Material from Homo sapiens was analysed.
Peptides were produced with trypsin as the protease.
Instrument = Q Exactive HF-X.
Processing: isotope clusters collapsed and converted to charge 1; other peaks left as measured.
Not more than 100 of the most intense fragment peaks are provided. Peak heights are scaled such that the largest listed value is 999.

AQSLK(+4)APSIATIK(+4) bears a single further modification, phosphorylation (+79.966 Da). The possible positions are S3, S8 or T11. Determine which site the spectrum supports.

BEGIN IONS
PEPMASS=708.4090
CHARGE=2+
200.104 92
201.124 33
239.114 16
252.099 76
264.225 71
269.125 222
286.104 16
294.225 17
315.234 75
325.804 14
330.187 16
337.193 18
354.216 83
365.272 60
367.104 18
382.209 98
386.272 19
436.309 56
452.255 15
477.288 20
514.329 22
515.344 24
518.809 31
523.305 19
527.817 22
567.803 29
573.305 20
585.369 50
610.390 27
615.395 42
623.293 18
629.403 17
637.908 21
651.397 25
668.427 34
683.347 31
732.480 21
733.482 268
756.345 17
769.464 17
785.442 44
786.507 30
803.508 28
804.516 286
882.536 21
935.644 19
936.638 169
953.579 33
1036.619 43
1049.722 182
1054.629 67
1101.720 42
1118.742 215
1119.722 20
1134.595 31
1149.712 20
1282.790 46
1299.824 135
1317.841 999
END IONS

So it is S3: AQS(ph)LK(+4)APSIATIK(+4). Ion(s) y7 at 733.482, y8 at 804.516 and y10 at 1049.722: match for S3, no match for S8. S3 accounts for y7 at 733.482, y8 at 804.516 and y10 at 1049.722, which T11 cannot do.

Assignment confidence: confident
Identified fragments:
200.104,b2
201.124,internal-SI
264.225,y2
269.125,b3-H3PO4
365.272,y3
367.104,b3
382.209,b4-H3PO4
436.309,y4
477.288,b10-H3PO4++
514.329,b5-H3PO4
527.817,b11-H3PO4++
567.803,b11-H2O++
585.369,b6-H3PO4
683.347,b6
733.482,y7
786.507,y8-H2O
804.516,y8
882.536,b9-H3PO4
936.638,y9
953.579,b10-H3PO4
1049.722,y10
1054.629,b11-H3PO4
1118.742,y11-H3PO4
1134.595,b11-H2O